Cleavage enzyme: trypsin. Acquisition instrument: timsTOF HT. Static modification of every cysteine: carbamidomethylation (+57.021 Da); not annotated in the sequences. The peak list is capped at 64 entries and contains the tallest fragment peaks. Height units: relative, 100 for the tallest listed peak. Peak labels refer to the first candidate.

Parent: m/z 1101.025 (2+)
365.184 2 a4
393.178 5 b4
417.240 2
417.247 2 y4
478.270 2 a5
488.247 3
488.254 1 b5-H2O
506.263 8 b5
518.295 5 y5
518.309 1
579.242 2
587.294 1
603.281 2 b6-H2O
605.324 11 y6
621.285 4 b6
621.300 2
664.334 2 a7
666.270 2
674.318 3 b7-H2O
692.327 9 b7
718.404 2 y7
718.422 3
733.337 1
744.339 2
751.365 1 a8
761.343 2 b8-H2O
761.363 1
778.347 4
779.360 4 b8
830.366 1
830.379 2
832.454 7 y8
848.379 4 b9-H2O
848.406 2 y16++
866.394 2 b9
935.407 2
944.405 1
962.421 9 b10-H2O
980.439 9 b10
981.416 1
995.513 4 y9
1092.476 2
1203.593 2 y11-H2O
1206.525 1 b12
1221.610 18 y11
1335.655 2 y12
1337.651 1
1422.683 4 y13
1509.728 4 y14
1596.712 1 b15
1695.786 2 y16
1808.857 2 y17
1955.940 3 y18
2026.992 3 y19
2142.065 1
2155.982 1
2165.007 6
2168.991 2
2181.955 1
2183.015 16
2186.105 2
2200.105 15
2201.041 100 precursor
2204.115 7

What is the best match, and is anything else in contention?
SSAFIDASSNPEYNLSTNVGK
How sure: 0.99
Runners-up: nothing close